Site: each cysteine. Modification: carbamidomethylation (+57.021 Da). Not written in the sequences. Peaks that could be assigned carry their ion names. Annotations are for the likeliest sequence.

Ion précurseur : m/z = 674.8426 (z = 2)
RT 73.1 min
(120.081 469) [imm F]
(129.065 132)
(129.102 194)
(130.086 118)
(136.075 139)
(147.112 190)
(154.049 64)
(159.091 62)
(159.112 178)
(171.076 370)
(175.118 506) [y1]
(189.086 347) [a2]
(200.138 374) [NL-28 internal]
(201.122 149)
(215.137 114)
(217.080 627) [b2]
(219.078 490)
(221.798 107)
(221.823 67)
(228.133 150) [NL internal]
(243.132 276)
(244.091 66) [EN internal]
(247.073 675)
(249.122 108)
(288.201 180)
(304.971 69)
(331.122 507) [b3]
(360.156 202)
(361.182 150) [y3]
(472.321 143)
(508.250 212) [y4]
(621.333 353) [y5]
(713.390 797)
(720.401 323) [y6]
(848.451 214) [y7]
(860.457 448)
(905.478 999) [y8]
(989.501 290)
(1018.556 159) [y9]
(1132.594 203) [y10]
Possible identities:
- SENLGQVLFGER	very strong, 99%
Chemical formula: C58H93N17O20 | Calculated monoisotopic mass: 1347.6783 Da | Share of listed intensity explained: 50% | Cleavages seen: 9 of 11 | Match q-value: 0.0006 | From protein: Transmembrane 9 superfamily member 2 (Tm9sf2, P58021) | Residues: 92-103 | Protein's organism: Mus musculus | Peptide ends: one end was not made by the enzyme | Order not fixed by the main ion series: S1-E2, G10-E11

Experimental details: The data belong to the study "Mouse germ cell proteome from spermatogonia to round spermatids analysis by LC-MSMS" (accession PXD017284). Organism: Mus musculus. Recorded for this sample: material: male germ cells; fraction: fraction 1. The digestion used trypsin. The mass spectrometer used was Q Exactive HF, with HCD as the fragmentation method.